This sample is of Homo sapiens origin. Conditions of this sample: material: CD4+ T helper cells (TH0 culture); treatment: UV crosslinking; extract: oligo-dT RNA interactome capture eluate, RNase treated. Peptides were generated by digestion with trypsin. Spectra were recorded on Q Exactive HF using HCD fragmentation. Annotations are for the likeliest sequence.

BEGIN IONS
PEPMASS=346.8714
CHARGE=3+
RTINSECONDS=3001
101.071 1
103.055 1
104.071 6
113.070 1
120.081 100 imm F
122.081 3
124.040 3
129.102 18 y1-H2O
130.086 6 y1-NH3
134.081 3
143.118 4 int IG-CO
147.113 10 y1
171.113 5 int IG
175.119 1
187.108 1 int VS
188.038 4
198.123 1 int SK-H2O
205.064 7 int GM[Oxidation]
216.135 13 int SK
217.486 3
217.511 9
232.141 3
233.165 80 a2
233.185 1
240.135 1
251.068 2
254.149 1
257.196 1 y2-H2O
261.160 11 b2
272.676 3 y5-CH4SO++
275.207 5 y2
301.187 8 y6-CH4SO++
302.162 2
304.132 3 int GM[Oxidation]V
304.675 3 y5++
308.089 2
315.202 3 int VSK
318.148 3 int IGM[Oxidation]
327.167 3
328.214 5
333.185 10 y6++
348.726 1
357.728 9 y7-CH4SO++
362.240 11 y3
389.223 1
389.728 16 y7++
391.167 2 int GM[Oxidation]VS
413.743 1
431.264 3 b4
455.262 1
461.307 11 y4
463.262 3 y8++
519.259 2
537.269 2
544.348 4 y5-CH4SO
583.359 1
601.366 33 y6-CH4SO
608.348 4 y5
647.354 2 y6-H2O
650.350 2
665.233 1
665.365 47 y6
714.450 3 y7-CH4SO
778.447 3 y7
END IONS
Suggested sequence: LFIGM[Oxidation]VSKK
Est. probability: 0.99
Modified residues: oxidation on M5
Formula: C48H83N11O12S
Calculated mass: 1037.5943 Da
Explained intensity: 87%
Backbone bonds with an ion: 8 of 8
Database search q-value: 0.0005
Protein match: CUGBP Elav-like family member 2 (CELF2, O95319)
Protein positions: 134-142
Neutral mass: 1037.592 Da
Stretches of unproven order: none